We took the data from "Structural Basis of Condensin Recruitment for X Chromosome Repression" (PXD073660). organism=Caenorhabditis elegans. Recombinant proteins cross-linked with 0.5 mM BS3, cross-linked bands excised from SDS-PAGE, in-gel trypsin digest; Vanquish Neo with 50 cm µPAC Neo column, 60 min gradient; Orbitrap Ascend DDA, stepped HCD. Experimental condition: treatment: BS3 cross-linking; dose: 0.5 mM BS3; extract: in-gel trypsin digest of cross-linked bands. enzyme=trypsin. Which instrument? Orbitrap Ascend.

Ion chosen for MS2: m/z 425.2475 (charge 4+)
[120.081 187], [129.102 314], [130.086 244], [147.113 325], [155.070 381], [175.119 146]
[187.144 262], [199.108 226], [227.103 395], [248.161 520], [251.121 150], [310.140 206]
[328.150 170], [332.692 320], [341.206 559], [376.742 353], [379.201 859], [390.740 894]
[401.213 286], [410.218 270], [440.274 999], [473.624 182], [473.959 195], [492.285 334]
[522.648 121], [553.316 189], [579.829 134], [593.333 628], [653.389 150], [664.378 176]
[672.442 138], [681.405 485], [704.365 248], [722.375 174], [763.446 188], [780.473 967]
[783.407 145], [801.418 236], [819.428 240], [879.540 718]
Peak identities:
ion	m/z
y1-H2O	129.102
y1-NH3	130.086
y1	147.113
PE-CO internal	199.108
PE internal	227.103
y2	248.161
PET-H2O internal	310.140
PET internal	328.150
b6-NH3(2+)	332.692
b6(2+)	341.206
y3	379.201
b7(2+)	390.740
y7-H2O(2+)	401.213
y7(2+)	410.218
b8(2+)	440.274
y4	492.285
b10(2+)	553.316
y5	593.333
b6-NH3	664.378
b6	681.405
y6-H2O	704.365
y6	722.375
b7-NH3	763.446
b7	780.473
y7-H2O	801.418
y7	819.428
b8	879.540
ID: KIRPADVVPETIMTK
Chance of being right: 0.99
Elemental formula: C75H132N20O22S | Calculated monoisotopic mass: 1696.9546 Da | Precursor mass error: +3.7 ppm | Share of listed intensity explained: 81% | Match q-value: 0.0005 | Stretches of unproven order: K1-D6